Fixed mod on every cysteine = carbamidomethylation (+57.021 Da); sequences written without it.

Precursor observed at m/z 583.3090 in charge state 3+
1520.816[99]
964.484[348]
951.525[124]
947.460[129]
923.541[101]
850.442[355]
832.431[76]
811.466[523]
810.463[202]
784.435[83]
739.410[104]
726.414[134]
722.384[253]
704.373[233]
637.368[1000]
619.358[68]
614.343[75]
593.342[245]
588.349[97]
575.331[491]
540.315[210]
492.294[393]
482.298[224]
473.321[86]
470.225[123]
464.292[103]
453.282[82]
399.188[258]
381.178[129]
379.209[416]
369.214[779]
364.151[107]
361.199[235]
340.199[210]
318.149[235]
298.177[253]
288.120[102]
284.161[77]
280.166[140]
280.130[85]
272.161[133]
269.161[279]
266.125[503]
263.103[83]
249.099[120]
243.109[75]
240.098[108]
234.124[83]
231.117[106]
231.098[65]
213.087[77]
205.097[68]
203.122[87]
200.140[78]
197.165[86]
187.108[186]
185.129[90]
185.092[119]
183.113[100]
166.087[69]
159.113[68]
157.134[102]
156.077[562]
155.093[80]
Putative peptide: HQLLTEQNFPSIAIH (0.99)
Error: -0.1 ppm; Backbone bonds with an ion: 13 of 14; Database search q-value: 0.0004; Neutral mass: 1746.905 Da; Peptide ends: one end was not made by the enzyme; Stretches of unproven order: H1-Q2
What each peak is:
  156.077 y1
  157.134 IA-28 internal
  185.092 PS internal
  185.129 IA internal
  213.087 TE-18 internal
  231.098 TE internal
  243.109 QN internal
  249.099 b2-17
  266.125 b2
  269.161 y2
  272.161 SIA internal
  280.166 PSI-18 internal
  298.177 PSI internal
  340.199 y3
  361.199 b3-18
  369.214 PSIA internal
  379.209 b3
  453.282 y4
  482.298 PSIAI internal
  492.294 b4
  540.315 y5
  575.331 b5-18
  593.342 b5
  619.358 y6-18
  637.368 y6
  704.373 b6-18
  722.384 b6
  784.435 y7
  832.431 b7-18
  850.442 b7
  947.460 b8-17
  964.484 b8

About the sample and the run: Sample origin: Caenorhabditis elegans. Sample conditions: strain: syp-4::ha(ie29); gfp::cosa-1(meIs8); genotype: HA-tagged SYP-4, GFP-tagged COSA-1; material: meiotic nuclei from germline; time: young adult (48 hours after L1); medium: peptone-enriched nematode growth medium with E. coli OP50; treatment: bait: anti-HA antibody (SYP-4::HA); extract: anti-HA immunoprecipitation, in-gel digestion. Cleavage enzyme: chymotrypsin.